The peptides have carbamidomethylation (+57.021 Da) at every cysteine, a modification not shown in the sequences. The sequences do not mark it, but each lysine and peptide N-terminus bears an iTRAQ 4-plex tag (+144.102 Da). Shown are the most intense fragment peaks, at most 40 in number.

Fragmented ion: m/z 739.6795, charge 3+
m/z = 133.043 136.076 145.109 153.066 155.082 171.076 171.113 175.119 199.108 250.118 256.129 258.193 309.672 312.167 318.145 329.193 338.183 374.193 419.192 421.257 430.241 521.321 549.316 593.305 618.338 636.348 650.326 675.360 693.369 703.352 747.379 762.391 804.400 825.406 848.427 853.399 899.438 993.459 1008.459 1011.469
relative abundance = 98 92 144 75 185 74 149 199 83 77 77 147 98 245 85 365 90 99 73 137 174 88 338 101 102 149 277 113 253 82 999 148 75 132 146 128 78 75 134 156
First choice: LYQSGCTGPTCTPGYTPGR
Posterior probability: 0.99
Lower-ranked matches: none
PTMs: only the fixed ones
Molecular formula: C91[13C]3H145N26[15N]O31S2
Calculated mass: 2216.0112 Da
Error: +2.5 ppm
Share of listed intensity explained: 87%
Interpreted peaks: C(cam) immonium 133.043 | Y immonium 136.076 | intact tag 145.109 | internal GP 155.082 | internal PT-CO 171.113 | y1 175.119 | internal PT 199.108 | internal TGP 256.129 | b1 258.193 | y3-NH3 312.167 | internal PGY 318.145 | y3 329.193 | y7++ 374.193 | internal TPGY 419.192 | b2 421.257 | y4 430.241 | a3 521.321 | b3 549.316 | y5 593.305 | b4-H2O 618.338 | b4 636.348 | y6 650.326 | b5-H2O 675.360 | b5 693.369 | y7 747.379 | a6 825.406 | y8 848.427 | b6 853.399 | b8-H2O 993.459 | y9 1008.459 | b8 1011.469

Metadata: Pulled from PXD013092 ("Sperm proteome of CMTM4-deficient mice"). The sample originates from Mus musculus. Recorded for this sample: material: sperm; itraq mix: Cmtm4 knockout and wild type. The digesting enzyme was trypsin. Instrument: Q Exactive.